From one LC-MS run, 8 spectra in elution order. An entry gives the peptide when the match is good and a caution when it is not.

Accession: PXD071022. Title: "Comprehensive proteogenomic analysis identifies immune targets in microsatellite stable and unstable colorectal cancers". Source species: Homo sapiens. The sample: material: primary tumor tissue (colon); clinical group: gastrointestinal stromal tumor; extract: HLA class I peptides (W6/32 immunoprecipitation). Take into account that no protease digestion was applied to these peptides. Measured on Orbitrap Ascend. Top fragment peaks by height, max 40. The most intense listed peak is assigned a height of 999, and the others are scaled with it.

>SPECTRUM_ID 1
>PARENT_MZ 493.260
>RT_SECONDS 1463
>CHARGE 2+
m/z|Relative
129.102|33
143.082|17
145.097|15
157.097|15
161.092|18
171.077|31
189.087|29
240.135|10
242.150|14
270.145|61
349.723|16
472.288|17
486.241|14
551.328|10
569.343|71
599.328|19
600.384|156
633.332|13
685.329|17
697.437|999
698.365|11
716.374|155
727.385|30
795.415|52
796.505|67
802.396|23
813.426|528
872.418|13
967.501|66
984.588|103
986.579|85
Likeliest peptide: ATPGGKGFPGP (prob. 0.75)
Assignments: 145.097 = a2; 242.150 = a3; 270.145 = b3; 698.365 = b8-H2O; 716.374 = b8; 795.415 = b9-H2O; 813.426 = b9

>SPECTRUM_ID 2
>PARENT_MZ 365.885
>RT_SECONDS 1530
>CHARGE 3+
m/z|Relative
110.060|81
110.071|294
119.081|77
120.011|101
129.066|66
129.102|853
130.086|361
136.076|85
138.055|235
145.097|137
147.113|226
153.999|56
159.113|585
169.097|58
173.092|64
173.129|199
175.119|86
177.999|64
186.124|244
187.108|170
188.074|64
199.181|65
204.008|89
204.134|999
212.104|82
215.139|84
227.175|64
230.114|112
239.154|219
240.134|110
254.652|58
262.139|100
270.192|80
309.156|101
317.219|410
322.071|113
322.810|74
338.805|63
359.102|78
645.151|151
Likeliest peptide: KPFKFMLGK (prob. 0.70)
Assignments: 129.102 = y1-H2O; 130.086 = y1-NH3; 147.113 = y1; 159.113 = y3 2+; 186.124 = y2-H2O; 187.108 = y2-NH3; 204.134 = y2; 317.219 = y3

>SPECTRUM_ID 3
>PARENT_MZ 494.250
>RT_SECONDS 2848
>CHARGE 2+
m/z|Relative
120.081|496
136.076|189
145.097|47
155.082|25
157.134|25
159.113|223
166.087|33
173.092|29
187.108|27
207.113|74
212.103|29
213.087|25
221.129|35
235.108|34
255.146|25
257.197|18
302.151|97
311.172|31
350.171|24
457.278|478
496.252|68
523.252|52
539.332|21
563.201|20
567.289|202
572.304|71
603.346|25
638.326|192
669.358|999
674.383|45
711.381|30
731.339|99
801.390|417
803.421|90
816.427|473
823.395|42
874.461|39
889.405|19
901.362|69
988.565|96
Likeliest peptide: TVQHTAYPA (prob. 0.50)
Assignments: 136.076 = imm Y; 187.108 = y2; 311.172 = b3-H2O; 350.171 = y3; 567.289 = b5; 638.326 = b6; 801.390 = b7
Probable co-eluting peptide: ATFPDPNVK (2+), giving 173.092 = b2; 457.278 = y4; 572.304 = y5; 669.358 = y6; 816.427 = y7

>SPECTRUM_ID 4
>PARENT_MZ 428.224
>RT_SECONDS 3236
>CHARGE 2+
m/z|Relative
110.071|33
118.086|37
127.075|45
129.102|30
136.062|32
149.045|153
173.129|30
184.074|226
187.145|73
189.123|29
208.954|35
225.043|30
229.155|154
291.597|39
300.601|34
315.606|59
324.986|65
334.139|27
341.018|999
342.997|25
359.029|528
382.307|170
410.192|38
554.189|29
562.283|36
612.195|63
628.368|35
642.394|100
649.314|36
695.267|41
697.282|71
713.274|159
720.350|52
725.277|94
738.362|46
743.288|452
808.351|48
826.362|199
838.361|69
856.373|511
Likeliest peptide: unassigned

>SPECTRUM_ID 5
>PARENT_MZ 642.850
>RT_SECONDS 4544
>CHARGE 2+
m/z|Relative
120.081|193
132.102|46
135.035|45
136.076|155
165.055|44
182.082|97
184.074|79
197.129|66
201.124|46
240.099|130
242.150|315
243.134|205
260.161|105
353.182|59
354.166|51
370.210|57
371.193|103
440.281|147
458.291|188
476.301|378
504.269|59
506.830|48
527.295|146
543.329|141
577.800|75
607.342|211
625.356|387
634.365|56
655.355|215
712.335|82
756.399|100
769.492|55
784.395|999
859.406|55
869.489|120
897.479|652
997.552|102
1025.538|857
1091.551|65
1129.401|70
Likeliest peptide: unassigned

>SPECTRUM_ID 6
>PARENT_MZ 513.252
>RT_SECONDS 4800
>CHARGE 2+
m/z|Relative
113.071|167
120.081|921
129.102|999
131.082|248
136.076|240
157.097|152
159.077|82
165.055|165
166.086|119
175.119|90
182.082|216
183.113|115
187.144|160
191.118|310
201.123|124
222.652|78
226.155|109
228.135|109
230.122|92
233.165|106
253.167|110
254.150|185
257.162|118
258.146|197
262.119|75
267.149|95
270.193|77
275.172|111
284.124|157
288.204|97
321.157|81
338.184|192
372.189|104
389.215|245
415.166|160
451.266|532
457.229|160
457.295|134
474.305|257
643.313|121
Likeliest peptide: none found

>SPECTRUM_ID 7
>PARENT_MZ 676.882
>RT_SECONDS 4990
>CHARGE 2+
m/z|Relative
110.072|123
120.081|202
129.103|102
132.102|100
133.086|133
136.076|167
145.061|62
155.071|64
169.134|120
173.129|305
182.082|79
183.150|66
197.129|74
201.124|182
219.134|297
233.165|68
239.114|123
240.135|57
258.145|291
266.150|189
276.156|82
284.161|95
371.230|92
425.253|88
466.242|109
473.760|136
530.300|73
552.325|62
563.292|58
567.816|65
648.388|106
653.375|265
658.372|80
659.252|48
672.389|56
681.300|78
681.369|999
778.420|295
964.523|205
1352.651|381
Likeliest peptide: no confident match

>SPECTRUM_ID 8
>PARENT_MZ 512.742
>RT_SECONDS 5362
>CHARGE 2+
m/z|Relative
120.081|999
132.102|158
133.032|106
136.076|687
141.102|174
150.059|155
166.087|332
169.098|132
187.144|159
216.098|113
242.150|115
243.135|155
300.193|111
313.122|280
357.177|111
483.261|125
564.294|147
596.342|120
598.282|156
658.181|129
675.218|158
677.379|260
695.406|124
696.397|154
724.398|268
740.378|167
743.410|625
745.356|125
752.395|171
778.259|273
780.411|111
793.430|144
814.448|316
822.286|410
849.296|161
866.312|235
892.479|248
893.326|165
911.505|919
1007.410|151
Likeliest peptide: LQDPGSFNF (prob. 0.85)
Share of listed intensity explained: 19% | Cleavages seen: 5 of 8 | Residues whose order the peaks leave open: L1-Q2, P4-S6
Assignments: 120.081 = imm F; 166.087 = y1; 242.150 = b2; 357.177 = b3; 598.282 = b6; 745.356 = b7